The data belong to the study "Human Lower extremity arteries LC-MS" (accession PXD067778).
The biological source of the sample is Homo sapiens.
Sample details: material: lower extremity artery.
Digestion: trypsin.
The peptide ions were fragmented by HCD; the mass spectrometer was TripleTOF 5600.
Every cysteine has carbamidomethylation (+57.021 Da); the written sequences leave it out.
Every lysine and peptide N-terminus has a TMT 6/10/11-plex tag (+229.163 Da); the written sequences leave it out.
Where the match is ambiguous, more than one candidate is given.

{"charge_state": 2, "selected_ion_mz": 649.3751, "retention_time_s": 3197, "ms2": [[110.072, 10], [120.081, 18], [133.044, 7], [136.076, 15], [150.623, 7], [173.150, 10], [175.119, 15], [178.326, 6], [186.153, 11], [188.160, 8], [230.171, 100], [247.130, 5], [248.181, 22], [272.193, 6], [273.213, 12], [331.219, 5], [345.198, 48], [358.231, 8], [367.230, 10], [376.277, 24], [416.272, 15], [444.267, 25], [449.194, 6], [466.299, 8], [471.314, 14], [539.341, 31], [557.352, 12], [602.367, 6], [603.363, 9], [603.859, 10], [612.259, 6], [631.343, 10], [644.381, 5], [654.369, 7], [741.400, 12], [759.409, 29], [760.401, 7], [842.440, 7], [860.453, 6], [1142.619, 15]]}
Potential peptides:
1. DVISDYK (confidence 0.99)
PTMs: only the fixed ones
Molecular formula: C53[13C]8H98N10[15N]2O18
Precursor error: +2.0 ppm
Share of listed intensity explained: 55%
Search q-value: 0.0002
From protein: Nebulin (NEB, P20929)
Protein positions: 3273-3279
Organism: Homo sapiens
Residues whose order the peaks leave open: none
Identified fragments:
* 136.076 = imm. Y
* 230.171 = intact tag
* 345.198 = b1
* 376.277 = y1
* 416.272 = a2
* 444.267 = b2
* 539.341 = y2
* 557.352 = b3
* 644.381 = b4
* 654.369 = y3
* 741.400 = y4
* 759.409 = b5